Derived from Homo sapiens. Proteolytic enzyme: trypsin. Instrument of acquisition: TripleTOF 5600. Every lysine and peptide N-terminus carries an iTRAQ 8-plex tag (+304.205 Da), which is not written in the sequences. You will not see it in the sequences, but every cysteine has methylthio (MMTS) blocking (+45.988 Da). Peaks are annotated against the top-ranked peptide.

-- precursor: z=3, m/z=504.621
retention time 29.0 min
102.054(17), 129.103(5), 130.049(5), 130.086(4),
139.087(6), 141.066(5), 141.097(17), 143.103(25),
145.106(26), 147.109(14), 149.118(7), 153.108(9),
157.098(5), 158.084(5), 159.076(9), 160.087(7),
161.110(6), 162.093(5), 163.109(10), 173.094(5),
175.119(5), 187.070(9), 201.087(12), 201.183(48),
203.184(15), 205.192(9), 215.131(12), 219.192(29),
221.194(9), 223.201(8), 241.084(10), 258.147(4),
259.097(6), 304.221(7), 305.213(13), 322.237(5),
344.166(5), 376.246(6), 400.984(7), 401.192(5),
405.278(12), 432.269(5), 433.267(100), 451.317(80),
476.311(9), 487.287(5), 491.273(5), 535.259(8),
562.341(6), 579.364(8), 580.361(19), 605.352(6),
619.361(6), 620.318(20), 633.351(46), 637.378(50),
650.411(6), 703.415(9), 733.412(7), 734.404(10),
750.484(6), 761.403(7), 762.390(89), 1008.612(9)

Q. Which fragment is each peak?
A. 451.317 [y1 +K] | 580.361 [y2 +E] | 637.378 [y3 +G] | 433.267 [b1 +Q] | 633.351 [b3 +AE] | 762.390 [b4 +E] | 562.341 [y2-H2O] | 619.361 [y3-H2O] | 487.287 [b2-NH3] | 405.278 [a1] | 476.311 [a2] | 605.352 [a3] | 159.076 [int(GE-CO)] | 173.094 [int(AE-CO)] | 187.070 [int(GE)] | 201.087 [int(AE)] | 102.054 [imm(E)] | 305.213 [intact tag]

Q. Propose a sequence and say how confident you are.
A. QAEEIGEK - 99%

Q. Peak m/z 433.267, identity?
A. The ion at m/z 433.267 is b1, corresponding to the first residue (Q), charge 1+.

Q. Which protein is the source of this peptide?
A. Plectin (PLEC, Q15149), residues 2546 to 2553.